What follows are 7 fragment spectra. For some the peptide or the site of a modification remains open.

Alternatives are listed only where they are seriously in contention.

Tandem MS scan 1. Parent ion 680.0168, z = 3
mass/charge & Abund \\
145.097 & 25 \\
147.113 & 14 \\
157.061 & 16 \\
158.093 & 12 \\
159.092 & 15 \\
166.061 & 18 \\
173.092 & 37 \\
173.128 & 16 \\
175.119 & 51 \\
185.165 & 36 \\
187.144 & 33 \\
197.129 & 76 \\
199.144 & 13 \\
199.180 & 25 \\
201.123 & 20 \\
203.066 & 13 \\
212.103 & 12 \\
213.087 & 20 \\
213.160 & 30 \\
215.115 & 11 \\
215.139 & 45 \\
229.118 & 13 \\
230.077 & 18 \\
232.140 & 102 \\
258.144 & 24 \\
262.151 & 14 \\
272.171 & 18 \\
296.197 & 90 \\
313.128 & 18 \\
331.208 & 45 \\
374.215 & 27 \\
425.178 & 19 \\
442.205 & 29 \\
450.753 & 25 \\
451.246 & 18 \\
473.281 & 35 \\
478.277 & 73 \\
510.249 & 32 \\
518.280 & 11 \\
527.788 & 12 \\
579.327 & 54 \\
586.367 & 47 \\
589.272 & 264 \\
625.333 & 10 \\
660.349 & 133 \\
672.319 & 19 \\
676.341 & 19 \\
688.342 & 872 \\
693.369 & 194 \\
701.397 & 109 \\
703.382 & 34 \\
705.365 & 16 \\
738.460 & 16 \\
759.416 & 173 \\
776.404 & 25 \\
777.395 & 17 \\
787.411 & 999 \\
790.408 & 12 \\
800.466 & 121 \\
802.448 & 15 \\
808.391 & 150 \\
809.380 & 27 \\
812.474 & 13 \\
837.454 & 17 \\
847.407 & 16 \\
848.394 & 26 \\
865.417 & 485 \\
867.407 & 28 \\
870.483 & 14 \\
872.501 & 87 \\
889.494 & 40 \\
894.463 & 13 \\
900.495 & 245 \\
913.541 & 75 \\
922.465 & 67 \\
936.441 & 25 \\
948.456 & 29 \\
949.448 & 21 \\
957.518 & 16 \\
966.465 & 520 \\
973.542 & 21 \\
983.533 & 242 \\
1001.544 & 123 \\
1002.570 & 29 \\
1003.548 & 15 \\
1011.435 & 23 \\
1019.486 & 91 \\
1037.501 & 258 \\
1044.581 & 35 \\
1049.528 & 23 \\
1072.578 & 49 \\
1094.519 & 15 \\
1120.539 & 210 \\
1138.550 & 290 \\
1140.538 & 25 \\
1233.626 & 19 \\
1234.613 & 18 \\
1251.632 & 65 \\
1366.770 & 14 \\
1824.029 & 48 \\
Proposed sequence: (+27.99)-RGEAFVVITATGDNTFVGR
Probability: 70%
Peak labels:
175.119 → y1
232.140 → y2
331.208 → y3
478.277 → y4
579.327 → y5
693.369 → y6
808.391 → y7
865.417 → y8
966.465 → y9
1037.501 → y10
1138.550 → y11
1251.632 → y12
442.205 → b4
589.272 → b5
688.342 → b6
787.411 → b7
900.495 → b8
450.753 → b8^2+
1001.544 → b9
1072.578 → b10
158.093 → y1-NH3
215.115 → y2-NH3
676.341 → y6-NH3
847.407 → y8-H2O
848.394 → y8-NH3
948.456 → y9-H2O
1019.486 → y10-H2O
510.249 → y10-H2O^2+
1120.539 → y11-H2O
1233.626 → y12-H2O
1234.613 → y12-NH3
790.408 → y15-NH3^2+
425.178 → b4-NH3
983.533 → b9-H2O
527.788 → b10-H2O^2+
660.349 → a6
759.416 → a7
872.501 → a8
973.542 → a9
1044.581 → a10
145.097 → int. TA-CO
173.092 → int. TA
185.165 → int. VI-CO
187.144 → int. IT-CO
197.129 → int. IT-H2O
199.144 → int. VV
213.160 → int. VI
215.139 → int. IT
230.077 → int. DN

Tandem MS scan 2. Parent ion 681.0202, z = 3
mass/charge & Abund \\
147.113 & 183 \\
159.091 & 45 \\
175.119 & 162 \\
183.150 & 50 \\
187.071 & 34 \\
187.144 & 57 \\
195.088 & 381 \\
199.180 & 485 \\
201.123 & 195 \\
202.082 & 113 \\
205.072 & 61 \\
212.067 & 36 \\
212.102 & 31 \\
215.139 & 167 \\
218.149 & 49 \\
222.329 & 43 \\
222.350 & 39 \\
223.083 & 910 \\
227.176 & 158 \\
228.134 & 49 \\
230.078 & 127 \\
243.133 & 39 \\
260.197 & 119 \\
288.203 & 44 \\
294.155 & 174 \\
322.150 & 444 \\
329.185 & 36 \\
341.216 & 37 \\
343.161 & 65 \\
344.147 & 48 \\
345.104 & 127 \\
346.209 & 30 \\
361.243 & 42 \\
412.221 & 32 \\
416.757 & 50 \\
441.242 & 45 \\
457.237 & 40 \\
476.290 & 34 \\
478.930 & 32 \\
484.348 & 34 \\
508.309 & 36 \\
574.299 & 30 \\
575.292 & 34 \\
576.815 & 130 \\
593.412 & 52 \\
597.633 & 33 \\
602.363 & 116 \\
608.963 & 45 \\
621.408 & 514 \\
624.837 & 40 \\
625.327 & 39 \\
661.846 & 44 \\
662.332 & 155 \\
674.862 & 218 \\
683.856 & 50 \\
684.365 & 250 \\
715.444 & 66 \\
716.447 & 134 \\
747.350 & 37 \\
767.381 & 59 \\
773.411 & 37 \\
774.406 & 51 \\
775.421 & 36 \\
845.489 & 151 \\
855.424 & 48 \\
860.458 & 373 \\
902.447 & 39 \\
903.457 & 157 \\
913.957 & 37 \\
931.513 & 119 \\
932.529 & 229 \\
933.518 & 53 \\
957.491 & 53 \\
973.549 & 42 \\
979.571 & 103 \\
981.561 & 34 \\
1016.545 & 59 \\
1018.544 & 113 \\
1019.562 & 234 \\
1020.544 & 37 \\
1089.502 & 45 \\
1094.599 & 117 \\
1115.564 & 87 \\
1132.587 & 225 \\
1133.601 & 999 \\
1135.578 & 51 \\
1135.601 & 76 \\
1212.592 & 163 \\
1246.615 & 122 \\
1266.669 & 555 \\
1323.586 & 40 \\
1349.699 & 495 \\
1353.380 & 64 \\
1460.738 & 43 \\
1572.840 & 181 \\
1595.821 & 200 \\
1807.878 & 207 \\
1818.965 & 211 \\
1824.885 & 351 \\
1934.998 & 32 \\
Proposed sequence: (+27.99)-GHVFGEEQRPGTPLFTIK
Probability: 75%
Peak labels:
147.113 → y1
260.197 → y2
361.243 → y3
508.309 → y4
621.408 → y5
1572.840 → y14
860.458 → y15^2+
1818.965 → y16
223.083 → b2
322.150 → b3
1323.586 → b12
767.381 → b14^2+
205.072 → b2-H2O
195.088 → a2
294.155 → a3

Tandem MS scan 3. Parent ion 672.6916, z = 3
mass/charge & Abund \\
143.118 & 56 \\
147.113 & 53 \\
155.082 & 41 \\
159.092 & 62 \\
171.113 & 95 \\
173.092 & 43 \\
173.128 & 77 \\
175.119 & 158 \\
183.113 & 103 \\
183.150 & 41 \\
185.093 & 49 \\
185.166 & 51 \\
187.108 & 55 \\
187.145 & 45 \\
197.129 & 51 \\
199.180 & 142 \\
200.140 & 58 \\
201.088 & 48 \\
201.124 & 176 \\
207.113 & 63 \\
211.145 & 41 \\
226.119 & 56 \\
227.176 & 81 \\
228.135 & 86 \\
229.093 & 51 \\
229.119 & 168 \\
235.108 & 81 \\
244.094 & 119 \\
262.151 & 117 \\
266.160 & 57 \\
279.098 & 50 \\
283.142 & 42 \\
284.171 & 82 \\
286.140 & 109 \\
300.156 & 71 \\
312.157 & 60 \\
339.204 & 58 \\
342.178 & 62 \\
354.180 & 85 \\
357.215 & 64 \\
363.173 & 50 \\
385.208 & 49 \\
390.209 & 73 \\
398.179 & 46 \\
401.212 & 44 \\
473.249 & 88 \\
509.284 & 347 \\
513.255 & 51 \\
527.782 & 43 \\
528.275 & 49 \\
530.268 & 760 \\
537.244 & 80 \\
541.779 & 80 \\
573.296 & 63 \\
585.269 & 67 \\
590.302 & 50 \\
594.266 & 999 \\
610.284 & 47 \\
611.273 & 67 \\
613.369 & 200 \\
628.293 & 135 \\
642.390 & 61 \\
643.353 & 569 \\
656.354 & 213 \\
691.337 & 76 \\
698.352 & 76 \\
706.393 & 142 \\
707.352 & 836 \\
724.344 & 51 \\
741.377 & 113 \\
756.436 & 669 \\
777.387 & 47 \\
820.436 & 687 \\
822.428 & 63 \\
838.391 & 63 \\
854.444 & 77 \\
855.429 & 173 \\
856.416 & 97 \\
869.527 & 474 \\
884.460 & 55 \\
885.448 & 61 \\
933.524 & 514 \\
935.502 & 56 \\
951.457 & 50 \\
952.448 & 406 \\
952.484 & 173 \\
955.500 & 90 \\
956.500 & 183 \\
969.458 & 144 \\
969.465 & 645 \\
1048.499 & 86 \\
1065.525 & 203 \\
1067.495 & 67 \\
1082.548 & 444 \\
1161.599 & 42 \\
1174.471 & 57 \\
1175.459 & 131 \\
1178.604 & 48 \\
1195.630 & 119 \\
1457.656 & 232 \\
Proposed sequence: LDGVDQLNNILLIGM(+15.99)TNR isolated at M+1
Probability: 99%
Calculated monoisotopic mass: 2014.0517 Da
Peak labels:
175.119 → y1
390.209 → y3
537.244 → y4
594.266 → y5
707.352 → y6
354.180 → y6^2+
820.436 → y7
933.524 → y8
229.119 → b2
286.140 → b3
385.208 → b4
628.293 → b6
741.377 → b7
855.429 → b8
969.465 → b9
1082.548 → b10
1195.630 → b11
473.249 → y4-CH4SO
530.268 → y5-CH4SO
643.353 → y6-CH4SO
756.436 → y7-CH4SO
869.527 → y8-CH4SO
610.284 → b6-H2O
611.273 → b6-NH3
838.391 → b8-NH3
951.457 → b9-H2O
952.448 → b9-NH3
1065.525 → b10-NH3
1178.604 → b11-NH3
201.124 → a2
357.215 → a4
143.118 → int. IG-CO
171.113 → int. IG
199.180 → int. IL-CO
200.140 → int. LN-CO
227.176 → int. IL
228.135 → int. LN
229.093 → int. NN
244.094 → int. DQ
342.178 → int. LNN

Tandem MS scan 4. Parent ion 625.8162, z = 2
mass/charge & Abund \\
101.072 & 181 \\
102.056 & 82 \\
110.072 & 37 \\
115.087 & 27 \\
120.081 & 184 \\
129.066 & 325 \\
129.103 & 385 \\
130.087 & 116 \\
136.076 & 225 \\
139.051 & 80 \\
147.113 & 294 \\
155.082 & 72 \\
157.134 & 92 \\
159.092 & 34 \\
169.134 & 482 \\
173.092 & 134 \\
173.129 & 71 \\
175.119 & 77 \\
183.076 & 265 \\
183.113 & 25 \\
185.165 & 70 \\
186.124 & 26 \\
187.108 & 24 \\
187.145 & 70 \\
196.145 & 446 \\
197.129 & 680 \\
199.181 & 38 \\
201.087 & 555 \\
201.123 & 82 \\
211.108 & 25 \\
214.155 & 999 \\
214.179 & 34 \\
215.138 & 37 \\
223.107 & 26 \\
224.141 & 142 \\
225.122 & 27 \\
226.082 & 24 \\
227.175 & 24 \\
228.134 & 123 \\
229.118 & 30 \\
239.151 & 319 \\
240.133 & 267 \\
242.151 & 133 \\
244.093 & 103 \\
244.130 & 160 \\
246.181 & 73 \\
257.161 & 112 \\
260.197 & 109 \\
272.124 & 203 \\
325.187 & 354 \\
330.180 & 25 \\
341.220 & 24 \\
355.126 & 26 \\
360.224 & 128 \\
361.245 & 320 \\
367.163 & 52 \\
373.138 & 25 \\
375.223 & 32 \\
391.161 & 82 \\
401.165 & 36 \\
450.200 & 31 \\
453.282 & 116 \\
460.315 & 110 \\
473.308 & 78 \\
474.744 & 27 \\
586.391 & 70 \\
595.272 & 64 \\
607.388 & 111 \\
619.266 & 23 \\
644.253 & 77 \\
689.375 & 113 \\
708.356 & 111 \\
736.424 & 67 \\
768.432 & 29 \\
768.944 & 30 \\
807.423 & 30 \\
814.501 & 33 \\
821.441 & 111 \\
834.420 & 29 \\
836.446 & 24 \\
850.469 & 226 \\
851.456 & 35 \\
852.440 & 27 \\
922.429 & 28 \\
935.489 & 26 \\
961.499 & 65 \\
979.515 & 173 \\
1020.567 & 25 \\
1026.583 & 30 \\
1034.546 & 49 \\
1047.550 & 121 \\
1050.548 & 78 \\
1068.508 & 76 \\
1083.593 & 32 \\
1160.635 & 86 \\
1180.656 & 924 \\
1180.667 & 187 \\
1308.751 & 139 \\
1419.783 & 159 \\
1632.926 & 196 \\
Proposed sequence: (+27.99)-TAAENEFVTLK
Probability: 85%
Calculated monoisotopic mass: 1249.6190 Da | Mass error: -0.9 ppm
Peak labels:
147.113 → y1
260.197 → y2
361.245 → y3
460.315 → y4
607.388 → y5
736.424 → y6
850.469 → y7
979.515 → y8
1050.548 → y9
201.087 → b2
272.124 → b3
401.165 → b4
644.253 → b6
129.103 → y1-H2O
130.087 → y1-NH3
961.499 → y8-H2O
183.076 → b2-H2O
102.056 → a1
173.092 → a2
244.130 → a3
355.126 → int. ENE-H2O
373.138 → int. ENE
391.161 → int. NEF
120.081 → Imm-F

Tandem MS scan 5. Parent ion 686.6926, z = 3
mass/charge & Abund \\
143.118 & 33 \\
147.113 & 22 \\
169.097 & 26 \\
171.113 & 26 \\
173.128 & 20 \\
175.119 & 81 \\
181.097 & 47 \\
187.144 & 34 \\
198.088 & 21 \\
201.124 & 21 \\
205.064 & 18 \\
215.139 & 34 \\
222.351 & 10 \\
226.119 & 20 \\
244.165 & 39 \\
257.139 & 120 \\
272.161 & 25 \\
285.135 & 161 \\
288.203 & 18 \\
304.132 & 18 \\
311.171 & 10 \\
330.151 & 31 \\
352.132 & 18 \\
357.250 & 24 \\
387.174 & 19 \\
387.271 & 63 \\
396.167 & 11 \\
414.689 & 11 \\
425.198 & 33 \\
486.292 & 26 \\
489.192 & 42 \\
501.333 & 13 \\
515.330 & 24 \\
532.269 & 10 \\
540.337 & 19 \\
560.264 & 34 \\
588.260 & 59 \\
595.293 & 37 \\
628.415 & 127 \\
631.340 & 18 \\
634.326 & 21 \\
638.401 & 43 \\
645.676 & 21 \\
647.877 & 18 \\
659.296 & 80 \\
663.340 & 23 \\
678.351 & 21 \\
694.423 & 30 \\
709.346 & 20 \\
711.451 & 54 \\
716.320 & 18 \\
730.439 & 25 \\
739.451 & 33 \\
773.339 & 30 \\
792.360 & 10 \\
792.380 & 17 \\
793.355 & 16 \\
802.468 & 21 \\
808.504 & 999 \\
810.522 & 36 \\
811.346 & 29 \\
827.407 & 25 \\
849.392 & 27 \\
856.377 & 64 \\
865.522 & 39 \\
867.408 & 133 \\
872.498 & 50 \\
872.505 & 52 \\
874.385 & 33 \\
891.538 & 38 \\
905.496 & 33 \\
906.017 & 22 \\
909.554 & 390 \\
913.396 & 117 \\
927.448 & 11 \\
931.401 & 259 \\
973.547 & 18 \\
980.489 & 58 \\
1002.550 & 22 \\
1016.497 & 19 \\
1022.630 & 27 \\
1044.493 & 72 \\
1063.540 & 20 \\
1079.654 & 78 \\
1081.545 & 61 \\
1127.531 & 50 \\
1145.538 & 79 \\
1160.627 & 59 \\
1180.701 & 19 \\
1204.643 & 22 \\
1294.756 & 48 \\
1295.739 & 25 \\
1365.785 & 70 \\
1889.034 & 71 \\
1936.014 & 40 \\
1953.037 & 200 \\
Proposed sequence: no peptide assigned

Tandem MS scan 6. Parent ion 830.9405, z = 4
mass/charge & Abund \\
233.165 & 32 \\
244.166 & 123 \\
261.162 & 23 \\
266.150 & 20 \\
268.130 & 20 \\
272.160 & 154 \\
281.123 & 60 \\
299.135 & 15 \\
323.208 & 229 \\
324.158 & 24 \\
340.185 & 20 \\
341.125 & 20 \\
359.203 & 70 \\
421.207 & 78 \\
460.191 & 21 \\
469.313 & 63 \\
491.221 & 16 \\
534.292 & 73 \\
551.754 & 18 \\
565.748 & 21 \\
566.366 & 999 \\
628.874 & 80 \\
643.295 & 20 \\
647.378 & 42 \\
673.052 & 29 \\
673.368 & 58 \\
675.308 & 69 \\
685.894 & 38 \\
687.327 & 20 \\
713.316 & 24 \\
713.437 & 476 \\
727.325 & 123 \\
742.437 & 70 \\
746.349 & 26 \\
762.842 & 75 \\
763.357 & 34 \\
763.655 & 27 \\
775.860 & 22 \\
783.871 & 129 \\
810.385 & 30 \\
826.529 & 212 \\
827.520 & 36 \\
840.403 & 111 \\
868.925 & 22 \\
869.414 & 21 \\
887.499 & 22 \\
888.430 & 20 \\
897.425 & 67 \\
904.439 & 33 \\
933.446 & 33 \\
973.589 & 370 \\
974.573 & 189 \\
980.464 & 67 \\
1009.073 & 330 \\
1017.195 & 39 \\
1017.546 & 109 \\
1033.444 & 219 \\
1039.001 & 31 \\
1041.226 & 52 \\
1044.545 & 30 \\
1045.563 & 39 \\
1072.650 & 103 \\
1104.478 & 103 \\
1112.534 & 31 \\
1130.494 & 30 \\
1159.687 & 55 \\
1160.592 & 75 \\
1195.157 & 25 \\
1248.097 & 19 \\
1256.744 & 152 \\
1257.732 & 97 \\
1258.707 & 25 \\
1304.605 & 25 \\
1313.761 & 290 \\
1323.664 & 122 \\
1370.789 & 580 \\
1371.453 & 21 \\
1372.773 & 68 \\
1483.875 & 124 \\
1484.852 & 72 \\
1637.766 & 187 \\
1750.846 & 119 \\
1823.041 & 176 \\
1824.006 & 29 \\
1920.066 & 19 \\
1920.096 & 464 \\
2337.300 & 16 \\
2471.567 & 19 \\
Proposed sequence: TVAPSTC(+57.02)SKPTC(+71.04)PPPELLGGPSVFIFPPKPK
Probability: 75%
Peak labels:
244.166 → y2
469.313 → y4
566.366 → y5
713.437 → y6
826.529 → y7
973.589 → y8
1072.650 → y9
1159.687 → y10
1256.744 → y11
628.874 → y11^2+
1313.761 → y12
1370.789 → y13
685.894 → y13^2+
1483.875 → y14
742.437 → y14^2+
1823.041 → y17
1920.096 → y18
1009.073 → y19^2+
673.052 → y19^3+
1195.157 → y22^2+
1017.195 → y28^3+
272.160 → b3
1304.605 → b12
1248.097 → b24^2+
1112.534 → b11-H2O
299.135 → int. GGPS
323.208 → int. PPK
324.158 → int. PPE
340.185 → int. PEL
421.207 → int. PPPE
534.292 → int. PPPEL
647.378 → int. PPPELL

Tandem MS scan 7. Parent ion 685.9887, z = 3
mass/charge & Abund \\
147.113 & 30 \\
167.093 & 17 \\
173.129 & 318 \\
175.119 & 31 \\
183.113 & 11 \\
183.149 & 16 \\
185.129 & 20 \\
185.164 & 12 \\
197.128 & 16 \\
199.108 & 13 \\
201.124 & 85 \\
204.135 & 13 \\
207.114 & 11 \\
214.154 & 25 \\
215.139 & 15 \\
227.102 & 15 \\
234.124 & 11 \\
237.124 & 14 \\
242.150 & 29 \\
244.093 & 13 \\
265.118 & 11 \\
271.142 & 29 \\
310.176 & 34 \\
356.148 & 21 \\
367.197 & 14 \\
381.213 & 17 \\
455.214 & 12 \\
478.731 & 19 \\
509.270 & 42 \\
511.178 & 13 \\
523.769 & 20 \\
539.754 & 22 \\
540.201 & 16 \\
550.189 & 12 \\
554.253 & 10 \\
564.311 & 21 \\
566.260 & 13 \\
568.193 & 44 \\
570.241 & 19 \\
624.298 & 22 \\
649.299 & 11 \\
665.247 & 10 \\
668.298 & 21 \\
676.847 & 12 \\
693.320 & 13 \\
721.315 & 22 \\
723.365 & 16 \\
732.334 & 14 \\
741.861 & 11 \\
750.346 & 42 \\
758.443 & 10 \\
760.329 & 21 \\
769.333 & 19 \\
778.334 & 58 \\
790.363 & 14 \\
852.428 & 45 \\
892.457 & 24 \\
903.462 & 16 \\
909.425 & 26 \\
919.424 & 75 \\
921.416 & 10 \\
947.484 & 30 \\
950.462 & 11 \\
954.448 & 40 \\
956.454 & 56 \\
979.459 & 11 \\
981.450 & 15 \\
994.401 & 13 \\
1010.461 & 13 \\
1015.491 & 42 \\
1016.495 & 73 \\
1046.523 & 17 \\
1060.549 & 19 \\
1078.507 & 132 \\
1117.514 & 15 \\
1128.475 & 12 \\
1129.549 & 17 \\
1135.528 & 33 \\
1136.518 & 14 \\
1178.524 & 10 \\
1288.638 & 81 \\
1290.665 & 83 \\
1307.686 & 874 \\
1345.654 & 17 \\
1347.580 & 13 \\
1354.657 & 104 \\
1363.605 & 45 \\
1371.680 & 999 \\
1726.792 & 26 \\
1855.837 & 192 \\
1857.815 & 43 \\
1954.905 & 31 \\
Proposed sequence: TVEEDH(+57.02)PIPEEVDQAYK
Probability: 65%
Runners-up: TVEEDHPIPEE(+57.02)VDQAYK - 10%; TVEE(+57.02)DHPIPEEVDQAYK - 5%
These differ only in where the modification sits.
Peak labels (top candidate):
147.113 → y1
310.176 → y2
381.213 → y3
509.270 → y4
624.298 → y5
723.365 → y6
981.450 → y8
1078.507 → y9
539.754 → y9^2+
1288.638 → y11
741.861 → y12^2+
1726.792 → y14
1855.837 → y15
1954.905 → y16
201.124 → b2
790.363 → y13-H2O^2+
919.424 → y15-H2O^2+
183.113 → b2-H2O
173.129 → a2
455.214 → int. PEEV
570.241 → int. PEEVD

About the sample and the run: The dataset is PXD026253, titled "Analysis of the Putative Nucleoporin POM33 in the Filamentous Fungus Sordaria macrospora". This one is from Sordaria macrospora. The study asks which proteins interact with the putative nucleoporin POM33 in Sordaria macrospora, and whether it anchors the STRIPAK complex. TagRFP-T pulldowns from a POM33-TagRFP-T complemented deletion strain were compared with a free TagRFP-T control strain, with three biological replicates in two independent experiments, followed by label-free quantification. Digestion: trypsin. Instrument of acquisition: Q Exactive HF. Processing: isotope clusters collapsed and converted to charge 1; other peaks left as measured.